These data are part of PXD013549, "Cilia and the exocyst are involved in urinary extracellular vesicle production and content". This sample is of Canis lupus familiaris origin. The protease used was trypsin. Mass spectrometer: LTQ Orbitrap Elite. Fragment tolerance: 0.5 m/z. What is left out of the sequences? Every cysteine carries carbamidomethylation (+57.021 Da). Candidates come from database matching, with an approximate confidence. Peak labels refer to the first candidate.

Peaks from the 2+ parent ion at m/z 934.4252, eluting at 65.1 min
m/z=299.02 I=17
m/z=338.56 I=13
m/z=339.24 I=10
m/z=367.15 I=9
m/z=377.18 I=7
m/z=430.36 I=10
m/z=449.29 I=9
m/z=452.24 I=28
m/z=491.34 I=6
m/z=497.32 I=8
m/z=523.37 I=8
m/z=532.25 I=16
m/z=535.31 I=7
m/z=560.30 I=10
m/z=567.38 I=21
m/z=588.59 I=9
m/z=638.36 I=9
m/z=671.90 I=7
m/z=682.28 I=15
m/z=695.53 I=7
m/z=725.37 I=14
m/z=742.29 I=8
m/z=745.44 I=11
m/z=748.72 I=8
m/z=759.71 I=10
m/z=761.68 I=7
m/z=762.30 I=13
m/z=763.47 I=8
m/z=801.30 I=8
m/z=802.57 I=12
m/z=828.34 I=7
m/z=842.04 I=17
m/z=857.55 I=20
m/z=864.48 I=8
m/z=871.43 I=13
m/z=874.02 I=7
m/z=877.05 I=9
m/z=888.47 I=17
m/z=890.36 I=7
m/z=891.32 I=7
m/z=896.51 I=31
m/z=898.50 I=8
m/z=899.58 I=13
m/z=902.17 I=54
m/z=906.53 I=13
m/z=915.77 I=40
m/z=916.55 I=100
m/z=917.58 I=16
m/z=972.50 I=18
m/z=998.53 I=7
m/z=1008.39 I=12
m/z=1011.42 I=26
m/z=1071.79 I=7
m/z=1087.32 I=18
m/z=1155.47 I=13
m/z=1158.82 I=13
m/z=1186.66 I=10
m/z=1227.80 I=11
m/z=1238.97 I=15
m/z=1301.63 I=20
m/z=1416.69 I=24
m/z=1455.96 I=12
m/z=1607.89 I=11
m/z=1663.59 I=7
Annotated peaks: {"896.51": "y8", "452.24": "y4", "1011.42": "y9", "1416.69": "b12", "567.38": "y5", "857.55": "b7", "1301.63": "b11", "972.50": "b8", "682.28": "y6", "725.37": "b6-NH3", "1186.66": "b10", "497.32": "y9-H2O^2"}
Best candidate: IRLEETDDVDDDYGGR (confidence 99%)
Modifications: none; Monoisotopic mass: 1866.8232 Da; Precursor error: +6.8 ppm; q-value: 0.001; Protein: Calpain-1 catalytic subunit (CAPN1, A0A8C0MRY6); Location: 399-414; Neutral mass: 1866.836 Da